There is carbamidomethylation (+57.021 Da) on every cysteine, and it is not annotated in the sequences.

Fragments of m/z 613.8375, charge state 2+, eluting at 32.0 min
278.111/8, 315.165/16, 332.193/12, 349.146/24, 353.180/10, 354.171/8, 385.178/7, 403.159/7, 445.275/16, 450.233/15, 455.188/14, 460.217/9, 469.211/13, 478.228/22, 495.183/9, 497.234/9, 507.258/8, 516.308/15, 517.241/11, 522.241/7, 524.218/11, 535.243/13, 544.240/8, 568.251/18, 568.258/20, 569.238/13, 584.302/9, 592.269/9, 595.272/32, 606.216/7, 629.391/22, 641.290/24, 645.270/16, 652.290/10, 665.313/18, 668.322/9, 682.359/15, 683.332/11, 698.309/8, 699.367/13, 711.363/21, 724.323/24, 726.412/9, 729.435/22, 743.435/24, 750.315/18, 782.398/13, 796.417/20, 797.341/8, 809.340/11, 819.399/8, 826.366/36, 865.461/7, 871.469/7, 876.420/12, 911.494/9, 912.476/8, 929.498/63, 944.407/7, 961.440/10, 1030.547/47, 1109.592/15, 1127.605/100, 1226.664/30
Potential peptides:
* VPTGENLALQGK (very strong)
Mods: none
Chemical formula: C53H91N15O18
Calculated mass: 1225.6667 Da
Backbone bonds with an ion: 8 of 11
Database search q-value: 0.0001
Order not shown by the fragments: G4-E5, Q10-K12
Annotated peaks:
278.111/8 [?], 315.165/16 [y3-NH3], 332.193/12 [y3], 349.146/24 [?], 353.180/10 [?], 354.171/8 [?], 385.178/7 [?], 403.159/7 [?], 445.275/16 [y4], 450.233/15 [?], 455.188/14 [?], 460.217/9 [?], 469.211/13 [?], 478.228/22 [?], 495.183/9 [?], 497.234/9 [?], 507.258/8 [y10-NH3(2+)], 516.308/15 [y5], 517.241/11 [?], 522.241/7 [?], 524.218/11 [?], 535.243/13 [?], 544.240/8 [?], 568.251/18 [?], 568.258/20 [?], 569.238/13 [?], 584.302/9 [?], 592.269/9 [?], 595.272/32 [?], 606.216/7 [?], 629.391/22 [y6], 641.290/24 [?], 645.270/16 [?], 652.290/10 [?], 665.313/18 [?], 668.322/9 [?], 682.359/15 [?], 683.332/11 [?], 698.309/8 [?], 699.367/13 [?], 711.363/21 [b7], 724.323/24 [?], 726.412/9 [y7-NH3], 729.435/22 [?], 743.435/24 [y7], 750.315/18 [?], 782.398/13 [b8], 796.417/20 [?], 797.341/8 [?], 809.340/11 [?], 819.399/8 [?], 826.366/36 [?], 865.461/7 [?], 871.469/7 [?], 876.420/12 [?], 911.494/9 [y9-H2O], 912.476/8 [y9-NH3], 929.498/63 [y9], 944.407/7 [?], 961.440/10 [?], 1030.547/47 [y10], 1109.592/15 [y11-H2O], 1127.605/100 [y11], 1226.664/30 [prec]

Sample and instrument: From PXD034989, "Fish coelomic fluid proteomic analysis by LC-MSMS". Proteolysis: trypsin. Recorded on timsTOF Pro.